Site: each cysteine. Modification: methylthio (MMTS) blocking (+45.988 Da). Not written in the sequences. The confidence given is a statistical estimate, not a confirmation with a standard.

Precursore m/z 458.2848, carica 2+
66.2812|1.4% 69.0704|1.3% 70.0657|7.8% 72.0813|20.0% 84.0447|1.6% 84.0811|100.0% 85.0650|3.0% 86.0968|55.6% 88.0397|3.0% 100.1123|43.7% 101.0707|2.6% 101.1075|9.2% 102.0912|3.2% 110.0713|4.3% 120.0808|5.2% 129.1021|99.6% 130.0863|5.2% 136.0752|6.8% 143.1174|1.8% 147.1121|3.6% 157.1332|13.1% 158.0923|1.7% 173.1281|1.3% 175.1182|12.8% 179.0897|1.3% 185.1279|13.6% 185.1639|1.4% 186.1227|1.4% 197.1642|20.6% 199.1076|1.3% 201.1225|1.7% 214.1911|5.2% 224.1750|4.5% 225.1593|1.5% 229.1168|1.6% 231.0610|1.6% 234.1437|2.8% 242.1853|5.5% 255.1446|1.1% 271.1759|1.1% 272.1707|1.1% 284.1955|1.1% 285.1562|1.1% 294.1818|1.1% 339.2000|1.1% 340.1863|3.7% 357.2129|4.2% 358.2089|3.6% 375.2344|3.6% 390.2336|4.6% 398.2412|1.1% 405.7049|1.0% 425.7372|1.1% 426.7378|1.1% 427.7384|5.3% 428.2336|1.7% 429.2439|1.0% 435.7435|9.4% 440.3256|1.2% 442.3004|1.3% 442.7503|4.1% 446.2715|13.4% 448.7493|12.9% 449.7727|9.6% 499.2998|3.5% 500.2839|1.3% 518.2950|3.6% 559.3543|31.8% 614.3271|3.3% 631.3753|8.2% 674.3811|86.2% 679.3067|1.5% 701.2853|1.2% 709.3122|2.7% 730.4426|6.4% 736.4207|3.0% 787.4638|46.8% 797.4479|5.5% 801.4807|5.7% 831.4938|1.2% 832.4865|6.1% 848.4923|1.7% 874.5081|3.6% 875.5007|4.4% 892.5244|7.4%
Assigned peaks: 84.0811 Imm-K-NH3 | 86.0968 Imm-L/I | 88.0397 Imm-D | 101.1075 a1 | 158.0923 y1-NH3 | 175.1182 y1 | 214.1911 a2 | 224.1750 b2-H2O | 225.1593 b2-NH3 | 242.1853 b2 | 339.2000 b3-H2O | 340.1863 b3-NH3 | 357.2129 b3 | 358.2089 y3-NH3 | 375.2344 y3 | 429.2439 y4-NH3 | 446.2715 y4 | 449.7727 precursor-NH3++ | 559.3543 y5 | 674.3811 y6 | 787.4638 y7
Best candidate: KIDLASIR
How sure: 0.99
Error: +0.1 ppm
Protein: ATP-dependent 6-phosphofructokinase subunit alpha (PFK1, P16861)
Position in protein: 793-800
Protein's organism: Saccharomyces cerevisiae
Precursor neutral mass: 914.555 Da

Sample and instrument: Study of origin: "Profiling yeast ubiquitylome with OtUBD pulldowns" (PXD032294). The sample originates from Saccharomyces cerevisiae. The sample: material: whole cell lysate, affinity pulldown eluate; medium: YPD; time: mid-exponential phase. Proteolysis was carried out with trypsin. The instrument was Q Exactive.